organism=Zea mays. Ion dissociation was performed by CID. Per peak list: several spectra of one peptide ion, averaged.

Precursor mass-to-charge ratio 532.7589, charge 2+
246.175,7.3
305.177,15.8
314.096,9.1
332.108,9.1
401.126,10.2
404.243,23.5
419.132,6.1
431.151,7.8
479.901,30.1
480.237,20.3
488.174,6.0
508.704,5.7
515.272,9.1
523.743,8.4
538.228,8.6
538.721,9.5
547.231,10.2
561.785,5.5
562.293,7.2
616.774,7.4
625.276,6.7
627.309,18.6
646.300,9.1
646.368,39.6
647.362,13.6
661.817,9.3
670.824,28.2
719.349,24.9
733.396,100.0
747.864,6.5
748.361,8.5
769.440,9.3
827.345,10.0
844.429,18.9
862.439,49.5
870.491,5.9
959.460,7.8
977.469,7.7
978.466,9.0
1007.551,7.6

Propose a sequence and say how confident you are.
SDESIEVSAK
Match confidence: 99%
Runners-up: nothing close

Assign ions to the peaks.
733.396 → y7
862.439 → y8
646.368 → y6
404.243 → y4
844.429 → y8-H2O
305.177 → y3
647.362 → y6 13C
401.126 → b4-H2O
314.096 → b3-H2O
332.108 → b3
515.272 → y5-H2O
978.466 → y9 13C
523.743 → precursor-H2O(2+)
959.460 → y9-H2O
977.469 → y9
419.132 → b4